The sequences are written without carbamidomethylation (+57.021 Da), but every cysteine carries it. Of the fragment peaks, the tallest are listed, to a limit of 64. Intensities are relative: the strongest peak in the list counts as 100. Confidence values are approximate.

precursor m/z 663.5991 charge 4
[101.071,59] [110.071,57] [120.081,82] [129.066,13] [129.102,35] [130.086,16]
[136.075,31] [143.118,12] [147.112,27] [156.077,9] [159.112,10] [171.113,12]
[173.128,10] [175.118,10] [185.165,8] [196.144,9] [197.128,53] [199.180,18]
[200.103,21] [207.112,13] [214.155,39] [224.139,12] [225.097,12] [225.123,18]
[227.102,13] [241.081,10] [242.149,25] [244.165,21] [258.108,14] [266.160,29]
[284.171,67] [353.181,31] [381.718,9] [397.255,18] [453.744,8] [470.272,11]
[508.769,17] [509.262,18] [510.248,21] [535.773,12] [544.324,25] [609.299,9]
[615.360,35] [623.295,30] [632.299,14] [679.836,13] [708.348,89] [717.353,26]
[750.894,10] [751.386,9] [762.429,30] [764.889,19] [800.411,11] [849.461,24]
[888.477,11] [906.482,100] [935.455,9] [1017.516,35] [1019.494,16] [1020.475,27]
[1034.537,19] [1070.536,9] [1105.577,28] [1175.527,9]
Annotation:
y1 +K: 147.112
y2 +H: 284.171
y3 +I: 397.255
y4 +F: 544.324
y5 +A: 615.360
y6 +F: 762.429
y6++: 381.718
y7 +S: 849.461
y8 +G: 906.482
y8++: 453.744
y9 +Q: 1034.537
y10 +A: 1105.577
b2 +QL: 242.149
b11++: 632.299
b13++ +LG: 717.353
y1-H2O: 129.102
y1-NH3: 130.086
y2-H2O: 266.160
y8-H2O: 888.477
y9-NH3: 1017.516
y9-H2O++: 508.769
y9-NH3++: 509.262
y14-NH3++: 750.894
b2-H2O: 224.139
b2-NH3: 225.123
b3-NH3: 353.181
b9-H2O: 1019.494
b9-NH3: 1020.475
b9-H2O++: 510.248
b11-H2O++: 623.295
b12-H2O++: 679.836
b13-H2O++: 708.348
b14-H2O++: 764.889
b15-H2O++: 800.411
a1: 101.071
a2: 214.155
int LG-CO: 143.118
int LG: 171.113
int AQ: 200.103
int SH: 225.097
int PE: 227.102
int QE: 258.108
immonium H: 110.071
immonium F: 120.081
Sequence: QLQESLSHNPELGLAQGSFAFIHK (probable, 90%)
Mods: none | Share of listed intensity explained: 81% | Cleavages seen: 13 of 23 | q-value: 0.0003

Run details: Proteolysis was carried out with trypsin. MS instrument: Q Exactive HF-X.